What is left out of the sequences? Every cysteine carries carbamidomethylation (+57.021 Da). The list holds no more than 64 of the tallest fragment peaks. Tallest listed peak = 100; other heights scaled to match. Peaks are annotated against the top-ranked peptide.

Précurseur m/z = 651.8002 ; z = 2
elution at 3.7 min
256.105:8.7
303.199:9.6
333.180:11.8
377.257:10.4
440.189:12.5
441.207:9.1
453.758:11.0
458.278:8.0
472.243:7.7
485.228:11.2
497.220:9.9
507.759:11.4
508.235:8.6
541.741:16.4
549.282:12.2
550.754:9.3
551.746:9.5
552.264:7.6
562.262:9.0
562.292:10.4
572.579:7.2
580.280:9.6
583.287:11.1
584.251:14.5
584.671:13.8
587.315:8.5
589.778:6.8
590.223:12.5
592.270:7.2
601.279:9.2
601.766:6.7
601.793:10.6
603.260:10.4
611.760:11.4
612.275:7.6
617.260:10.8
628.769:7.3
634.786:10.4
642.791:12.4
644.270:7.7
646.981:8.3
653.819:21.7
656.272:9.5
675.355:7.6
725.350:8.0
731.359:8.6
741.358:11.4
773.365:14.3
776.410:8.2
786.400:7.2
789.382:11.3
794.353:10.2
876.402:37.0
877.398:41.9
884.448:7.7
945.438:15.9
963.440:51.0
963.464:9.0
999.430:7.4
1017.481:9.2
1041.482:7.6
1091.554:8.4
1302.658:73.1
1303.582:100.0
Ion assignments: 458.278 (y4), 587.315 (y5), 789.382 (y7), 876.402 (y8), 963.440 (y9), 550.754 (y10^2), 601.279 (y11^2), 945.438 (y9-18), 541.741 (y10-18^2), 592.270 (y11-18^2), 642.791 (p-18^2)
Proposed peptide: TTHSSDSEVPSR - secure, 99%
Calculated monoisotopic mass: 1301.5848 Da; Precursor mass error: +0.8 ppm; Explained intensity: 21%; Bonds covered: 7 of 11; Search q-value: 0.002; From protein: Clusterin (Clu, Q06890); Location: 389-400; Species: Mus musculus; Peptide ends: one end was not made by the enzyme; Order not fixed by the main ion series: D6-S7, V9-R12

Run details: Taxonomy: Mus musculus. Digestion protease: trypsin. Measured on timsTOF Pro.